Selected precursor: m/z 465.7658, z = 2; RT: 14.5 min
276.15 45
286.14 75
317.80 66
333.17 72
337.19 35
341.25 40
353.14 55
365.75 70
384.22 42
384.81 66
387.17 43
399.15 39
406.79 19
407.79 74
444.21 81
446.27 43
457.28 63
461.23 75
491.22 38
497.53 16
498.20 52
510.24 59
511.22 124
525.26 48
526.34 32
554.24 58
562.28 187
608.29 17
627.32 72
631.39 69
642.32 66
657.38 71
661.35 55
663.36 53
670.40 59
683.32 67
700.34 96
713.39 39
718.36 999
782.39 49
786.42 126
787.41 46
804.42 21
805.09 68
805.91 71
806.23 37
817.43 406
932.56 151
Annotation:
mz,ion
276.15,y2
333.17,y3
461.23,y4
562.28,y5
661.35,y6
718.36,y7
817.43,y8
444.21,y4-17
700.34,y7-18
Candidate peptides:
#1 LVGVTQGEK, confident, 99%
PTMs: none; Formula: C40H71N11O14; Theoretical neutral mass: 929.5182 Da; Intensity explained: 47%; Cleavages seen: 7 of 8; Residues whose order the peaks leave open: E8-K9

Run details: Peptides were generated by digestion with trypsin. Source instrument: timsTOF Pro.